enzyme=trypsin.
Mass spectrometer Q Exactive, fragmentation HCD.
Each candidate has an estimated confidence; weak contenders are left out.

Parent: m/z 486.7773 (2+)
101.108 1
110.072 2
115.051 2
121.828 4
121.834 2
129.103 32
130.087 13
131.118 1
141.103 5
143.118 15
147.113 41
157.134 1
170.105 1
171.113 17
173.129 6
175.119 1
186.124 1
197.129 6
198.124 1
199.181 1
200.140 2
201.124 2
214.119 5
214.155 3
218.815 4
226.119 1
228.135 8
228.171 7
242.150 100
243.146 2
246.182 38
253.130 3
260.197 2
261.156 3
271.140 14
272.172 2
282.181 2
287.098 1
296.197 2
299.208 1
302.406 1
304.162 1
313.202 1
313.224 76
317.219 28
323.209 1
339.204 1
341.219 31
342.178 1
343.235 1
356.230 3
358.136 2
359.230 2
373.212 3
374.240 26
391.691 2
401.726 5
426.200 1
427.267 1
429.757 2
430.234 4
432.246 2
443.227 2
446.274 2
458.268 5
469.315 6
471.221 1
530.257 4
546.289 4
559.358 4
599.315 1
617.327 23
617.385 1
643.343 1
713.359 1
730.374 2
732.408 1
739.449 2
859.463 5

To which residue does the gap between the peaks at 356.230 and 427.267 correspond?
The separation is 71.037, consistent with alanine (A) at residue mass 71.037.

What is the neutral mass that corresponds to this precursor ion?
Applying (m/z − 1.00728) × 2 yields 971.540 Da.

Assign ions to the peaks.
147.113 y(1); 129.103 y(1)-H2O; 317.219 y(3); 617.327 y(6); 130.087 y(1)-NH3; 859.463 y(7); 546.289 y(5); 430.234 y(7)²⁺; 356.230 b(2); 432.246 y(4); 260.197 y(2); 358.136 int. ANDG; 713.359 b(6); 339.204 b(2)-NH3; 299.208 y(3)-H2O; 287.098 int. NDG; 599.315 y(6)-H2O; 427.267 b(3); 101.108 Imm-K

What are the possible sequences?
- LK[+114.0429]ANDGLK (confidence 99%)

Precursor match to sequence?
+0.1 ppm, based on a calculated m/z of 486.7773.

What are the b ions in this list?
b2, b3 and b6.